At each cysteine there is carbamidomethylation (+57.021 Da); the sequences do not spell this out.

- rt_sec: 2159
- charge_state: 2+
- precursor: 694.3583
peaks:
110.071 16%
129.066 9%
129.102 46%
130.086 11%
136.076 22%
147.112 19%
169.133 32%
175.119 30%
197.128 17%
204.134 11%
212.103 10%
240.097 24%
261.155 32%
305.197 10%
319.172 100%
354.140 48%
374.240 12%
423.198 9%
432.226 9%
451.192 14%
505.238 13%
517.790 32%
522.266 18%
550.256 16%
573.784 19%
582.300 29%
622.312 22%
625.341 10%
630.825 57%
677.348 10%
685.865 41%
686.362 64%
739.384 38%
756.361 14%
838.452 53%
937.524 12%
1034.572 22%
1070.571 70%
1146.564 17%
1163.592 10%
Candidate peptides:
#1 [Gln->pyro-Glu]-QQNPVVNNHIGGK (99%)
Elemental formula: C59H94N20O19 | Calculated mass: 1386.7004 Da | Share of listed intensity explained: 43% | Bond coverage: 10 of 12 | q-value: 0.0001 | Protein: Integrator complex subunit 6 (INTS6, Q9UL03) | Organism: Homo sapiens | Measured neutral mass: 1386.702 Da | Residues whose order the peaks leave open: Q1-Q2, N8-H9
Peak assignments: y1 = 147.112; y2 = 204.134; y3 = 261.155; y4 = 374.240; y6 = 625.341; y7 = 739.384; y8 = 838.452; y9 = 937.524; y10 = 1034.572; y10^2+ = 517.790; b2 = 240.097; b3 = 354.140; b4 = 451.192; b5 = 550.256; y1-H2O = 129.102; y1-NH3 = 130.086; a2 = 212.103; a4 = 423.198; a5 = 522.266; imm H = 110.071

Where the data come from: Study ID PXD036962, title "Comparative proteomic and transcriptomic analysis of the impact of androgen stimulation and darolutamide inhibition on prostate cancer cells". Source organism: Homo sapiens. The sample: strain: VCaP; material: prostate cancer cell line. Peptides were produced with trypsin as the protease. Spectra were acquired by HCD fragmentation; the instrument was Q Exactive Plus.